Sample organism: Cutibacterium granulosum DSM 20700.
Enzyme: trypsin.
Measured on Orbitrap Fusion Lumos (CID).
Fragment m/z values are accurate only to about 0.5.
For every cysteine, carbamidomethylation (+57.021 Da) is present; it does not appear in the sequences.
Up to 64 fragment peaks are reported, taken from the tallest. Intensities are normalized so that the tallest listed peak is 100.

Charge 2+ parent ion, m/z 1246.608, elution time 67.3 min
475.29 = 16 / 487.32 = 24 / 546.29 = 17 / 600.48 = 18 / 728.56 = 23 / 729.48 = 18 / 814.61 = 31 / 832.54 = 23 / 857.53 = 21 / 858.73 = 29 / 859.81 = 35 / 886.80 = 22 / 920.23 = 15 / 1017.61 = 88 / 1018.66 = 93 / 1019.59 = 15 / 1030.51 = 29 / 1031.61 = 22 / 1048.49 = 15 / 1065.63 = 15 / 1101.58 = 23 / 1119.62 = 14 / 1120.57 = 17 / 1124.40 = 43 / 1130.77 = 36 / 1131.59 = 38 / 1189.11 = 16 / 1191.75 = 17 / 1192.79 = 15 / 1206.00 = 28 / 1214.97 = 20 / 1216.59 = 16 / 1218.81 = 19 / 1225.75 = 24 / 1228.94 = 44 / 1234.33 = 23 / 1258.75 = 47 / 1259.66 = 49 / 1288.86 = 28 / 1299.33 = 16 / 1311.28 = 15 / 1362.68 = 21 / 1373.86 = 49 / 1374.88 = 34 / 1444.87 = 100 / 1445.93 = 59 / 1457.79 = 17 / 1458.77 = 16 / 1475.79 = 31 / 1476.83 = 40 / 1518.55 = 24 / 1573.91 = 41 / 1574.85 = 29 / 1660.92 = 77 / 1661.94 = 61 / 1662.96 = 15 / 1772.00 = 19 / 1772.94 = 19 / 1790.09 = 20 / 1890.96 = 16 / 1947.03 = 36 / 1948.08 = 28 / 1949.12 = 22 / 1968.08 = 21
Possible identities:
1) VM[+15.9949]VEAGTQSEADQICEQLAGIVK - confident
Molecular formula: C103H174N28O39S2
Intensity explained: 54%
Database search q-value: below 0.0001
From protein: Phosphoglucosamine mutase (glmM, U1F6J0)
Protein's organism: Cutibacterium granulosum
Neutral mass: 2491.201 Da
Assigned peaks:
475.29 = 16 b4 / 487.32 = 24 y5 / 546.29 = 17 b5 / 600.48 = 18 y6 / 728.56 = 23 y7 / 729.48 = 18 ? / 814.61 = 31 ? / 832.54 = 23 b8 / 857.53 = 21 y8 / 858.73 = 29 ? / 859.81 = 35 ? / 886.80 = 22 ? / 920.23 = 15 ? / 1017.61 = 88 y9 / 1018.66 = 93 ? / 1019.59 = 15 ? / 1030.51 = 29 b10-H2O / 1031.61 = 22 ? / 1048.49 = 15 b10 / 1065.63 = 15 ? / 1101.58 = 23 b11-H2O / 1119.62 = 14 b11 / 1120.57 = 17 ? / 1124.40 = 43 ? / 1130.77 = 36 y10 / 1131.59 = 38 ? / 1189.11 = 16 ? / 1191.75 = 17 ? / 1192.79 = 15 ? / 1206.00 = 28 ? / 1214.97 = 20 ? / 1216.59 = 16 b12-H2O / 1218.81 = 19 ? / 1225.75 = 24 ? / 1228.94 = 44 ? / 1234.33 = 23 ? / 1258.75 = 47 y11 / 1259.66 = 49 ? / 1288.86 = 28 ? / 1299.33 = 16 ? / 1311.28 = 15 ? / 1362.68 = 21 b13 / 1373.86 = 49 y12 / 1374.88 = 34 y12 13C / 1444.87 = 100 y13 / 1445.93 = 59 y13 13C / 1457.79 = 17 b14-H2O / 1458.77 = 16 ? / 1475.79 = 31 b14 / 1476.83 = 40 ? / 1518.55 = 24 ? / 1573.91 = 41 y14 / 1574.85 = 29 y14 13C / 1660.92 = 77 y15 / 1661.94 = 61 y15 13C / 1662.96 = 15 ? / 1772.00 = 19 y16-NH3 / 1772.94 = 19 y16-NH3 13C / 1790.09 = 20 ? / 1890.96 = 16 ? / 1947.03 = 36 y18 / 1948.08 = 28 y18 13C / 1949.12 = 22 ? / 1968.08 = 21 ?